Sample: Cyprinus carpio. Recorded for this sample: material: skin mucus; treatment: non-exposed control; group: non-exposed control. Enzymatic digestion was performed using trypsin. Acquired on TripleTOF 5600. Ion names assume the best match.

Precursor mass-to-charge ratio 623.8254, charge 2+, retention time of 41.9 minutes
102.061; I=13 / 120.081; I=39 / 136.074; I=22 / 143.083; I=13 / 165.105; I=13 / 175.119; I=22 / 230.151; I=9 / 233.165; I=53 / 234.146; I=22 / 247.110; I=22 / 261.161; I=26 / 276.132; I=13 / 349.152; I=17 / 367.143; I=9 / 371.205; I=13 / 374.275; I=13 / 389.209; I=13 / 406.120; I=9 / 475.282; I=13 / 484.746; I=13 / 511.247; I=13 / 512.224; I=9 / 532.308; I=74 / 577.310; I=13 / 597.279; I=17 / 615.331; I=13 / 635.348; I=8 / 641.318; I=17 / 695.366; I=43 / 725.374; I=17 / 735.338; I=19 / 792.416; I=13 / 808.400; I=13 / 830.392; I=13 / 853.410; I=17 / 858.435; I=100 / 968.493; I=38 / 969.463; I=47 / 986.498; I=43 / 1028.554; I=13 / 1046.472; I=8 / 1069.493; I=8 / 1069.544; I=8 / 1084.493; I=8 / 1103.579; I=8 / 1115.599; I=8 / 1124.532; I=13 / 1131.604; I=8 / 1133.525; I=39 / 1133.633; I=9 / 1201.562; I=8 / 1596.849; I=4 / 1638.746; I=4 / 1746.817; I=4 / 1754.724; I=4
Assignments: y2 +SK 234.146, y4 +QL 475.282, y5 +G 532.308, y6 +Y 695.366, y7 +Y 858.435, y8 +Q 986.498, b2 +IF 261.161, y8-H2O 968.493, y8-NH3 969.463, y8-H2O(2+) 484.746, b3-H2O 371.205, a2 233.165, int FQ 276.132, int YGQ 349.152, Imm-F 120.081, Imm-Y 136.074
Putative peptide: IFQYYGQLSK [0.99]
PTMs: none
Theoretical neutral mass: 1245.6394 Da
Precursor error: -2.5 ppm
Share of listed intensity explained: 55%
Bond coverage: 6 of 9
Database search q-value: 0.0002
Stretches of unproven order: I1-F2, Q7-L8, S9-K10